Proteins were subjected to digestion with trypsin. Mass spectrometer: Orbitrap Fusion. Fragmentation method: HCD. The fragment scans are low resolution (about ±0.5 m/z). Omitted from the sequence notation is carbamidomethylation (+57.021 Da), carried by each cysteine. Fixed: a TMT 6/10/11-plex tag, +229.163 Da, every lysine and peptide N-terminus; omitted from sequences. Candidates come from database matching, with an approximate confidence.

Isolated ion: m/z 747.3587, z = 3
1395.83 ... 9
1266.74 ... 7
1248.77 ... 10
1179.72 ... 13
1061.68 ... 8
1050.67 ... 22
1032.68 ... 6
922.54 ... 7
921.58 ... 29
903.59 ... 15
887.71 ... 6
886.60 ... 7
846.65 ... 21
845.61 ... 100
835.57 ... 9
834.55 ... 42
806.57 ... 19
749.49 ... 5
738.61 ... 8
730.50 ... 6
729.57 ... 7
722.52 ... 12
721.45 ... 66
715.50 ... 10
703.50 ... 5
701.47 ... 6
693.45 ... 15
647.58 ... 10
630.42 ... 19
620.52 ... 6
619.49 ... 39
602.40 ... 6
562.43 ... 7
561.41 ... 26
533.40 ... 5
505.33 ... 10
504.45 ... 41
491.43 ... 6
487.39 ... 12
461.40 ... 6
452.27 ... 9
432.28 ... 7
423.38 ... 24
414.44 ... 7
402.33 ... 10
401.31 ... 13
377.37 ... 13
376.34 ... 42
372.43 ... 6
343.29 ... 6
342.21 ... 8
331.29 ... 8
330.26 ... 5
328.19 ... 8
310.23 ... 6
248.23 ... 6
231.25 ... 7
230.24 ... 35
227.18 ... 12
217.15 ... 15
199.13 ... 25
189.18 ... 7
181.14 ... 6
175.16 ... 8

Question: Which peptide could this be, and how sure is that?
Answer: TTECISEESEPEDQK
P(correct): 99%
Lower-ranked matches: none in contention

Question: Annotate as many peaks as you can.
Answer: 376.34 is y1+, 504.45 is y2+, 619.49 is y3+, 310.23 is y3++, 845.61 is y5+, 423.38 is y5++, 1061.68 is y7+, 331.29 is b1+, 432.28 is b2+, 561.41 is b3+, 721.45 is b4+, 834.55 is b5+, 921.58 is b6+, 1050.67 is b7+, 1179.72 is b8+, 1266.74 is b9+, 1395.83 is b10+, 487.39 is y2-NH3+, 602.40 is y3-NH3+, 703.50 is b4-H2O+, 903.59 is b6-H2O+, 1032.68 is b7-H2O+, 1248.77 is b9-H2O+, 533.40 is a3+, 693.45 is a4+, 806.57 is a5+, 377.37 is y1+ 13C, 505.33 is y2+ 13C, 562.43 is b3+ 13C, 620.52 is y3+ 13C, 722.52 is b4+ 13C, 835.57 is b5+ 13C, 846.65 is y5+ 13C, 922.54 is b6+ 13C

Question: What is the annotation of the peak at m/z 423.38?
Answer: At m/z 423.38: y5++, corresponding to the last 5 residues (PEDQK), charge 2+.

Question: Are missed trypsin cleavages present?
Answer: None present.